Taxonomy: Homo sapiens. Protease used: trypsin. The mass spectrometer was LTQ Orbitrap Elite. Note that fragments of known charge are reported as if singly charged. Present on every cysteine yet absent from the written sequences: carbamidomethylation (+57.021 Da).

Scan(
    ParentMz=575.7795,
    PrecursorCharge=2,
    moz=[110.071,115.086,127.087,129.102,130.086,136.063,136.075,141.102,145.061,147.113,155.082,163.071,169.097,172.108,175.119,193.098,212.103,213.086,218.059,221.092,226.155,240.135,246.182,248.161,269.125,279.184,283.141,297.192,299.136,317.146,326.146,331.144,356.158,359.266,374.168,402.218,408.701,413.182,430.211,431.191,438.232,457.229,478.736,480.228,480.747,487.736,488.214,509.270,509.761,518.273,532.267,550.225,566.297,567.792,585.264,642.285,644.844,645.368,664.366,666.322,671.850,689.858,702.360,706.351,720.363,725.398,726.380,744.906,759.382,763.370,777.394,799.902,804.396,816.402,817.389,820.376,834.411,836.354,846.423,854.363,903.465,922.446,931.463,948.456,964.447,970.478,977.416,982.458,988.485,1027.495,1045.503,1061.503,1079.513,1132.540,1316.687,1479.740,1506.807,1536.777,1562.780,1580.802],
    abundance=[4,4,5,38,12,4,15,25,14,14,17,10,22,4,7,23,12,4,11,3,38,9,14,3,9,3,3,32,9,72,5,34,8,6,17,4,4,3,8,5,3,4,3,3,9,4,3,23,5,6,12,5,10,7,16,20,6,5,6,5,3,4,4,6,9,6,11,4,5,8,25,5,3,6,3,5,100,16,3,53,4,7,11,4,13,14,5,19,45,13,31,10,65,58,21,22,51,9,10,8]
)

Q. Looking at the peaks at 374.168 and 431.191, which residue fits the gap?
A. The interval measures 57.023 and matches glycine (G), residue mass 57.021.

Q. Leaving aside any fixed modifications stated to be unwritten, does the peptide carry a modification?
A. No reportable modification.

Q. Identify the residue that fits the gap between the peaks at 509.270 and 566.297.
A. With a residue mass of 57.021, glycine (G) matches the gap of 57.027.

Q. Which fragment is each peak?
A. 163.071: y2 +GS | 317.146: y4 +PG | 374.168: y5 +G | 431.191: y6 +G | 488.214: y7 +G | 585.264: y8 +P | 642.285: y9 +G | 854.363: y11 +PD | 982.458: y12 +K | 1079.513: y13 +P | 169.097: b2 +AP | 297.192: b3 +K | 509.270: b5 +PD | 566.297: b6 +G | 720.363: b8 +PG | 777.394: b9 +G | 834.411: b10 +G | 931.463: b11 +P | 988.485: b12 +G | 1045.503: b13 +G | 145.061: y2-H2O | 299.136: y4-H2O | 356.158: y5-H2O | 413.182: y6-H2O | 836.354: y11-H2O | 964.447: y12-H2O | 1061.503: y13-H2O | 279.184: b3-H2O | 702.360: b8-H2O | 759.382: b9-H2O | 816.402: b10-H2O | 817.389: b10-NH3 | 408.701: b10-H2O^2 | 457.229: b11-H2O^2 | 970.478: b12-H2O | 1027.495: b13-H2O | 141.102: a2 | 903.465: a11 | 127.087: internal GP-CO | 155.082: internal GP | 212.103: internal GPG | 213.086: internal PD | 226.155: internal PK | 269.125: internal GPGG | 438.232: internal PKPD

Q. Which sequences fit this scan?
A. APKPDGPGGGPGGS
Estimated confidence: confident, 99%
Also possible: none

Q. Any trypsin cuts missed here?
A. No, none.